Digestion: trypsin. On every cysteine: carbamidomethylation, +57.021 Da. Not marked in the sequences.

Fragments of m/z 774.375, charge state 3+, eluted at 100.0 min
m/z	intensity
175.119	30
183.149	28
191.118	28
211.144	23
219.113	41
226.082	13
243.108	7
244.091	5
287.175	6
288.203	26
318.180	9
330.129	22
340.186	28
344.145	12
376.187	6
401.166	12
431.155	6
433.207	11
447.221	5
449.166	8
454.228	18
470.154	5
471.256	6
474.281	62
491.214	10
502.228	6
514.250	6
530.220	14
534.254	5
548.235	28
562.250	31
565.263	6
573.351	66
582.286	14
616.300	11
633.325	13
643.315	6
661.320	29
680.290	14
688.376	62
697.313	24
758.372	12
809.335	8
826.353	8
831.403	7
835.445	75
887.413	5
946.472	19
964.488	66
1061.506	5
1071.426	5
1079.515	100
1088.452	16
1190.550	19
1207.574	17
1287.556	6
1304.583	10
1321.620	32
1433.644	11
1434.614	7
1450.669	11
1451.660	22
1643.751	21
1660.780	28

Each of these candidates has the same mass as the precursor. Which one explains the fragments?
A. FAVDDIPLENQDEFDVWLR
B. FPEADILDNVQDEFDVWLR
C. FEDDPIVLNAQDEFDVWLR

A, FAVDDIPLENQDEFDVWLR. Looking at matched b and y ions, we get 17 for A, 10 for B and 10 for C.

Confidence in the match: almost certain
Identified fragments: 175.119 y1; 288.203 y2; 474.281 y3; 573.351 y4; 688.376 y5; 835.445 y6; 964.488 y7; 1079.515 y8; 1207.574 y9; 1321.620 y10; 1450.669 y11; 219.113 b2; 318.180 b3; 433.207 b4; 548.235 b5; 661.320 b6; 758.372 b7; 946.472 y7-H2O; 1061.506 y8-H2O; 1190.550 y9-NH3; 1304.583 y10-NH3; 1433.644 y11-NH3; 530.220 b5-H2O; 643.315 b6-H2O; 191.118 a2; 633.325 a6; 183.149 internal IP-CO; 211.144 internal IP; 226.082 internal EN-H2O; 243.108 internal NQ; 244.091 internal EN; 330.129 internal VDD; 340.186 internal PLE; 344.145 internal DDI; 401.166 internal AVDD; 454.228 internal PLEN; 491.214 internal EFDV; 582.286 internal PLENQ; 697.313 internal PLENQD